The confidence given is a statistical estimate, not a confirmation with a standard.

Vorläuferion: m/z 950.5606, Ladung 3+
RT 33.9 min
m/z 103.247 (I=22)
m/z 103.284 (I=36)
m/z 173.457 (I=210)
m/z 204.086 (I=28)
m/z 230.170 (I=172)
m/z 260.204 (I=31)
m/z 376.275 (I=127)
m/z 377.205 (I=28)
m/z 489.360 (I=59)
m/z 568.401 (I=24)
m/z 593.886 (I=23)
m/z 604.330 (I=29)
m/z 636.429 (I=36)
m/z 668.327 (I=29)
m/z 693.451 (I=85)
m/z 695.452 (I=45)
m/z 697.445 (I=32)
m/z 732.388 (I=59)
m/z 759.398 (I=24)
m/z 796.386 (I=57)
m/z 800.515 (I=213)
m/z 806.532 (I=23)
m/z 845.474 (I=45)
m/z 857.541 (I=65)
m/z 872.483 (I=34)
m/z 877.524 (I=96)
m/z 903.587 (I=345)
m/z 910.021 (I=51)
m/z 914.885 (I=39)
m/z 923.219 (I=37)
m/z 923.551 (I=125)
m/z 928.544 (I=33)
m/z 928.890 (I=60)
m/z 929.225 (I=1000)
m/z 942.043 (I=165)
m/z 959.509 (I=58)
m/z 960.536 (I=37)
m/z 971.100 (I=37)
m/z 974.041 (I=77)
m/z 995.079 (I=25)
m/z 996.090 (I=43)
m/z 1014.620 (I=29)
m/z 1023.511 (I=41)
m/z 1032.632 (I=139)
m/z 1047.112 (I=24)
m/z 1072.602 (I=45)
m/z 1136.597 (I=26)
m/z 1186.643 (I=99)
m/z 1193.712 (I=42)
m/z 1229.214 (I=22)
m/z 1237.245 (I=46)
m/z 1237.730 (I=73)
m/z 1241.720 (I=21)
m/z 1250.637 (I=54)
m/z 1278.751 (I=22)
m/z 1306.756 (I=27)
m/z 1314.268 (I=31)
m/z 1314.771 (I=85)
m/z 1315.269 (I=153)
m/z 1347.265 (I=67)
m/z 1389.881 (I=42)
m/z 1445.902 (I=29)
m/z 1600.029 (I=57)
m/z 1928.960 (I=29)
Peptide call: (+229.16)-M(+15.99)SGFQINLNPLK(+229.16)EPLGFIK(+229.16) (confidence 0.99)
Modified residues: a TMT 6/10/11-plex tag on the N-terminus, oxidation on M1, a TMT 6/10/11-plex tag on K12 and a TMT 6/10/11-plex tag on K19; Precursor mass error: +3.7 ppm; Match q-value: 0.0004; Protein match: Synaptophysin-like protein 1 (SYPL1, Q16563); Organism: Homo sapiens; Order not fixed by the main ion series: G3-F4, P10-L11
What each peak is:
- tag ion, 230.170
- y_1, 376.275
- b_1, 377.205
- y_2, 489.360
- internal-PLK(+229.16), 568.401
- b_4-CH4SO, 604.330
- y_3, 636.429
- b_4, 668.327
- y_4, 693.451
- y_8(2+), 695.452
- internal-PLK(+229.16)E, 697.445
- b_5-CH4SO, 732.388
- b_5, 796.386
- y_10(2+), 800.515
- y_5, 806.532
- b_6-CH4SO, 845.474
- y_11(2+), 857.541
- y_6, 903.587
- prec-CH4SO(3+), 929.225
- b_7-CH4SO, 959.509
- y_13(2+), 971.100
- b_13(2+), 974.041
- y_7-H2O, 1014.620
- b_7, 1023.511
- y_7, 1032.632
- b_8-CH4SO, 1072.602
- b_8, 1136.597
- b_9-CH4SO, 1186.643
- y_17(2+), 1193.712
- y_18(2+), 1237.245
- b_9, 1250.637
- y_8, 1389.881
- y_10, 1600.029

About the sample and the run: Sample from Homo sapiens. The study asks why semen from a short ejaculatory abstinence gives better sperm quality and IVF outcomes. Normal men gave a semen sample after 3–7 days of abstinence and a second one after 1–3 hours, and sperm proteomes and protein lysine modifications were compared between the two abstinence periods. Recorded for this sample: material: sperm from semen; clinical group: normal. The digest was prepared with trypsin. Precursors were fragmented using HCD; instrument: Orbitrap Fusion.